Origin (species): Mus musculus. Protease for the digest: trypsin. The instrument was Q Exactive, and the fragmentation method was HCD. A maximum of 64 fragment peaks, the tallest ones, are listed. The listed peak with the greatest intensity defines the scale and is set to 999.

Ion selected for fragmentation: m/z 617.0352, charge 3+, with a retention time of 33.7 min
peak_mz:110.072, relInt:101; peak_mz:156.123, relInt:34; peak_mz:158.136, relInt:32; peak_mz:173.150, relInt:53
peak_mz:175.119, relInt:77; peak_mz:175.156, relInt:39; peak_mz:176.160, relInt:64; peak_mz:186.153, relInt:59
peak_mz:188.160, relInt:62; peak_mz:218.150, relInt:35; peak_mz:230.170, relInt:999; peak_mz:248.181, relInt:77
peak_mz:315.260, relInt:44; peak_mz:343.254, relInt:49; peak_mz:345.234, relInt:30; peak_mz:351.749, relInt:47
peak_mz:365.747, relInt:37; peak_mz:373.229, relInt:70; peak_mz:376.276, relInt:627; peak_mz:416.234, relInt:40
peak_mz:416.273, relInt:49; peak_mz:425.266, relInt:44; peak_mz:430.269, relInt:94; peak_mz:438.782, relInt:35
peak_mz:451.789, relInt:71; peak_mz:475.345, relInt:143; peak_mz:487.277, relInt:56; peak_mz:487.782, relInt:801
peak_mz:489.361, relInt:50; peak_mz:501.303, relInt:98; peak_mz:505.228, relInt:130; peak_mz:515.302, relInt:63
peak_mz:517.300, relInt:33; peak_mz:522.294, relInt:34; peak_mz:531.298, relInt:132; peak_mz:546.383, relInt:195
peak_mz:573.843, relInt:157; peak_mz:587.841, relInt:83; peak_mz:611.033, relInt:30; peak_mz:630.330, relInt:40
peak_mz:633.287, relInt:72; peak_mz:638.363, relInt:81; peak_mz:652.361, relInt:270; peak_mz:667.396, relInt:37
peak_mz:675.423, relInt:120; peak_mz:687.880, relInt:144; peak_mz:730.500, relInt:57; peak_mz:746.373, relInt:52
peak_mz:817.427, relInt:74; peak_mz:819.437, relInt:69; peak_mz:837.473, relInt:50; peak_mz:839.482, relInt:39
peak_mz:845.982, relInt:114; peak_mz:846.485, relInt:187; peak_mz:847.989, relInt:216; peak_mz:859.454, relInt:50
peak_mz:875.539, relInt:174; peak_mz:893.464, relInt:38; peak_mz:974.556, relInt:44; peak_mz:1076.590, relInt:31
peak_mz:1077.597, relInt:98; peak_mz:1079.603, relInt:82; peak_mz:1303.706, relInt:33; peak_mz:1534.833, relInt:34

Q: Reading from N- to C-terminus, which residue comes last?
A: Lysine, written K.

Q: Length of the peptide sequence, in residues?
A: Residues: 10.

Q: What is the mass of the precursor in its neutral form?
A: 1848.084 Da, calculated as (m/z − 1.00728) × 3.

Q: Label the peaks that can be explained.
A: 376.276 is y(1), 475.345 is y(2), 546.383 is y(3), 675.423 is y(4), 875.539 is y(6), 373.229 is b(1), 365.747 is b(2)++, 430.269 is b(3)++, 974.556 is b(4), 487.782 is b(4)++, 531.298 is b(5)++, 587.841 is b(6)++, 1303.706 is b(7), 652.361 is b(7)++, 687.880 is b(8)++, 487.277 is y(7)-NH3++, 522.294 is b(5)-H2O++, 345.234 is a(1), 611.033 is precursor-H2O+++, 230.170 is whole tag

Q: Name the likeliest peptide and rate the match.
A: (+229.16)-E(+14.02)K(+229.16)EDSLEAVK(+229.16), 90%

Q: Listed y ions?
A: y1, y2, y3, y4 and y6.

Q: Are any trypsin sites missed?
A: 1 skipped, after K2.